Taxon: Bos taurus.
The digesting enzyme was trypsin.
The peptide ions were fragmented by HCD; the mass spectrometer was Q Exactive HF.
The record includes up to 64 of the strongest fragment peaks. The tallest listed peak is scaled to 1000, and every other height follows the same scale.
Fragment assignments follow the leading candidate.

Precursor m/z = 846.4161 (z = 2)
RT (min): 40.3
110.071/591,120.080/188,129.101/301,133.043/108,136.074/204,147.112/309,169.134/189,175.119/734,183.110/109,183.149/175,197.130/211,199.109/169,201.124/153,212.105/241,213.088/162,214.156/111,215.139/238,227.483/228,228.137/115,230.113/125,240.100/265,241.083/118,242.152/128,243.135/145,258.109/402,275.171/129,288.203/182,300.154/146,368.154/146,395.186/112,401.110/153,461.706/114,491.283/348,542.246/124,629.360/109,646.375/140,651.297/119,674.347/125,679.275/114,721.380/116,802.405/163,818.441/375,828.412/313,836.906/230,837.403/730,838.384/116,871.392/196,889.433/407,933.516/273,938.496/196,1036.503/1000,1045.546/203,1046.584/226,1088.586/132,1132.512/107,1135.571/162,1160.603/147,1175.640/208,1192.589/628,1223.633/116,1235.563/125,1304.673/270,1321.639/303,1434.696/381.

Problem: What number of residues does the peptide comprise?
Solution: Residue count: 14.

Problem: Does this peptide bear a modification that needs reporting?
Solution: No, nothing to report.

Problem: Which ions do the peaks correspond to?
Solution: 175.119 = y1 +R, 288.203 = y2 +L, 674.347 = y5 +EEQ, 802.405 = y6 +Q, 889.433 = y7 +S, 1036.503 = y8 +F, 1135.571 = y9 +V, 1192.589 = y10 +G, 1321.639 = y11 +E, 258.109 = b2 +QE, 240.100 = b2-H2O, 241.083 = b2-NH3, 230.113 = a2, 837.403 = p-H2O(2+), 300.154 = int. LEG, 120.080 = F immonium

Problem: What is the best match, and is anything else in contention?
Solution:
1) QELEGVFSQEEQLR (confidence 99%)

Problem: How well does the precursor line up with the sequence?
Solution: The calculated m/z comes out at 846.4154, for an error of +0.8 ppm.